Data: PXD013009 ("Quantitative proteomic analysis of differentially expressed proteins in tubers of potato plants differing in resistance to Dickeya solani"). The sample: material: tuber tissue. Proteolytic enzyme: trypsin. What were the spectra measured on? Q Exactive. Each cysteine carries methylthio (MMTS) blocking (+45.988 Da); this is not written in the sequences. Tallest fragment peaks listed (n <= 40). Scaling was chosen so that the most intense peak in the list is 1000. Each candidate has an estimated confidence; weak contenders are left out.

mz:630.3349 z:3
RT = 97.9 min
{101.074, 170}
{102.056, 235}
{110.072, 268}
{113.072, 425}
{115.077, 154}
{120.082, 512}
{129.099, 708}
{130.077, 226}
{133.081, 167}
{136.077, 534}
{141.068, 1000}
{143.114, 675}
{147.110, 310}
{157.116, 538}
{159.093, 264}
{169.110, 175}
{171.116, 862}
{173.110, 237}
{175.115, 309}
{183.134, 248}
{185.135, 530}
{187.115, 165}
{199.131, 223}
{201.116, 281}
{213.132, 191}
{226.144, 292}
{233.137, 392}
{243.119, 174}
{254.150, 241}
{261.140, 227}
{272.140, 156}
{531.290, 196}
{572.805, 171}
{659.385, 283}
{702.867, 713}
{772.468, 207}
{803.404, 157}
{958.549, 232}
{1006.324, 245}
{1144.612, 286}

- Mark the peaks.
    531.290 y4
  659.385 y5 +K
  772.468 y6 +I
  958.549 y7 +W
  1144.612 y9 +GE
  572.805 y9(2+)
  702.867 y11(2+) +PY
  803.404 y13(2+) +SN
  102.056 imm. E
  136.077 imm. Y
  159.093 imm. W

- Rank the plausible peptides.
  1. VALSNPYGEWIKENLR [99%]

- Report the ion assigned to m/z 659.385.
  The annotation at m/z 659.385 is y5, which stands for the last 5 residues (KENLR), charge 1+.

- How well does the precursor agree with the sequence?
  The mass error is -0.8 ppm, as the calculated m/z is 630.3354.

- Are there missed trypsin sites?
  The count is 1, after K12.

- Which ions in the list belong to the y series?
  y4, y5, y6, y7, y9, y11 and y13.